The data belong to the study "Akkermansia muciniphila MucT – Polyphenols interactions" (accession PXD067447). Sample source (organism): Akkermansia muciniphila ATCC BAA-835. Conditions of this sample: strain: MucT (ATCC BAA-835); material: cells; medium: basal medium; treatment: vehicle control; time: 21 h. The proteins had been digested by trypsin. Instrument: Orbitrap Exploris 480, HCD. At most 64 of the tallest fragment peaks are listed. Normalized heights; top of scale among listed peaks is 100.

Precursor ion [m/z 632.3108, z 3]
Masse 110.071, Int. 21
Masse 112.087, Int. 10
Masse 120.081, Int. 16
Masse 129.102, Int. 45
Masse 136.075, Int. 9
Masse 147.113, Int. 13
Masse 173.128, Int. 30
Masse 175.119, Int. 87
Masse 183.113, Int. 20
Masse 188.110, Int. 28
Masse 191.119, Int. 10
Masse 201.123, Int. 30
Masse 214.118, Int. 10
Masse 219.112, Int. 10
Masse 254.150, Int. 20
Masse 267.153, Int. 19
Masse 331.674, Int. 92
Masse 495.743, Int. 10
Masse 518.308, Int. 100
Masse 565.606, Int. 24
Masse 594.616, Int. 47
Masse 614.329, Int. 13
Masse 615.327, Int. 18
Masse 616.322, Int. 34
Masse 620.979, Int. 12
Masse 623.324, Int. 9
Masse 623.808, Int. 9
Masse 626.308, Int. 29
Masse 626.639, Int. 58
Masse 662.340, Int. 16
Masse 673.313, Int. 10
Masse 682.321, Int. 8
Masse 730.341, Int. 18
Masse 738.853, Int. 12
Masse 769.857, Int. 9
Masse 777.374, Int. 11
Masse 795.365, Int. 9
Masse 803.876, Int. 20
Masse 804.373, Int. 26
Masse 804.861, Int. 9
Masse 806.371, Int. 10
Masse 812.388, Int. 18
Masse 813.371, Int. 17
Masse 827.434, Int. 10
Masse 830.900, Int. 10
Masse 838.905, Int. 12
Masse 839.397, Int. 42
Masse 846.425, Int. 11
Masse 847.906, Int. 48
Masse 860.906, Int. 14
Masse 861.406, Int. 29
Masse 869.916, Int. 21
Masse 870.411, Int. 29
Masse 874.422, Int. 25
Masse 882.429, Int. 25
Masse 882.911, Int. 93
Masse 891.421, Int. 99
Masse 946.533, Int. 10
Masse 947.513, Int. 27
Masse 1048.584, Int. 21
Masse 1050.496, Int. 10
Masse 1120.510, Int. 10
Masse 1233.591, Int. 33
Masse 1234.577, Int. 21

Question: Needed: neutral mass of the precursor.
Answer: 1893.911 Da, obtained as 3 × (m/z − 1.00728).

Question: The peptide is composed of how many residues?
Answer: It has 16 residues.

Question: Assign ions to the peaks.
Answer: immonium R-NH3 at 112.087, immonium F at 120.081, a2+ at 173.128, y1+ at 175.119, b2-H2O+ at 183.113, int AF-CO at 191.119, b2+ at 201.123, int NV at 214.118, int AF at 219.112, b3-H2O+ at 254.150, y4++ at 267.153, y5++ at 331.674, y8++ at 495.743, y14+++ at 565.606, y15+++ at 594.616, prec-H2O+++ at 626.308, prec-NH3+++ at 626.639, y5+ at 662.340, y12-NH3++ at 730.341, y12++ at 738.853, y6+ at 777.374, y13-NH3++ at 803.876, y13-NH3++ isotope at 804.373, y13++ at 812.388, y14-H2O++ at 838.905, y14-NH3++ at 839.397, y14++ at 847.906, b15++ at 860.906, y15-NH3++ at 882.911, y15++ at 891.421, b11+ at 1233.591

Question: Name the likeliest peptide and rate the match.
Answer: ISAFNSRENVDEVCRR, 0.99